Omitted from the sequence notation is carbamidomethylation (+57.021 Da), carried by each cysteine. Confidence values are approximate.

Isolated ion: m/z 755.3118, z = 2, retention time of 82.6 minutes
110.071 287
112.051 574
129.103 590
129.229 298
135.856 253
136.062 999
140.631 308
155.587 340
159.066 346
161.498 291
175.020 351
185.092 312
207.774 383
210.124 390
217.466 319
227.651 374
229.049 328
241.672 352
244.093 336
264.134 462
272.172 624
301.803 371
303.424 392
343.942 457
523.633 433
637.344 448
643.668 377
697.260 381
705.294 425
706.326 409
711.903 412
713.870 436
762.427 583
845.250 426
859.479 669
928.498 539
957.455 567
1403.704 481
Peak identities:
272.17: y2 +PR
957.46: y9
244.09: b3 +GAD
762.43: y8-H3PO4
859.48: y9-H3PO4
706.33: precursor-H3PO4²⁺
Match: GADAAS(ph)PPPVAGS(ph)PR (probable)
Mass error: +1.9 ppm; Backbone bonds with an ion: 3 of 14; Protein: DDB1- and CUL4-associated factor 10 (Dcaf10, A2AKB9); Precursor neutral mass: 1508.609 Da; Order not fixed by the main ion series: G1-D3, A4-S6, P7-S13, P14-R15

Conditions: The biological source of the sample is Mus musculus. Sample conditions: material: cerebellar neural progenitor cells (primary culture); extract: phosphopeptides. The proteins had been digested by trypsin. Measured on LTQ Orbitrap Elite.